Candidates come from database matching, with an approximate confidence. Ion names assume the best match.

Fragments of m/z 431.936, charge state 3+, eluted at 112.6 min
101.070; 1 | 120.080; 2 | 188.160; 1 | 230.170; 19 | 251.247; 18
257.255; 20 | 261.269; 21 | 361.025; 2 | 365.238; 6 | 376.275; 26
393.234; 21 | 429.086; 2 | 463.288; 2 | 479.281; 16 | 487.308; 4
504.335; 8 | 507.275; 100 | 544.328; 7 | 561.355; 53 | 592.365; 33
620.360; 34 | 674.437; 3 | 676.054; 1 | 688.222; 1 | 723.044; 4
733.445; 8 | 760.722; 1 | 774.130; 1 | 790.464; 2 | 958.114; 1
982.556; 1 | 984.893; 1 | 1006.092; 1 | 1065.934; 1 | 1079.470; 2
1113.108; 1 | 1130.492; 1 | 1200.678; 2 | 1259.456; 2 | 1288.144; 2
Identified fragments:
507.28,b2
561.36,y3
620.36,b3
592.37,a3
376.28,y1
393.23,b1
230.17,intact tag
479.28,a2
504.34,y2
733.45,b4
544.33,y3-NH3
365.24,a1
487.31,y2-NH3
674.44,y4
790.46,b5
101.07,imm. Q
Possible peptides:
* [TMT6plex]-YNLIGQK[TMT6plex] (confidence 50%)
* [TMT6plex]-YNLLGQK[TMT6plex] (confidence 50%)
Neutral mass: 1292.786 Da

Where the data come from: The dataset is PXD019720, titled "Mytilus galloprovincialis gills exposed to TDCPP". The origin of the sample is Mytilus galloprovincialis. Conditions of this sample: run type: fraction series; material: gills; mixed conditions: control, solvent control (acetone) and TDCPP 10 µg/L at 7 and 28 days; extract: high pH reversed-phase peptide fraction; fraction: fraction 7. Proteolysis: trypsin. Instrument | LTQ Orbitrap Elite.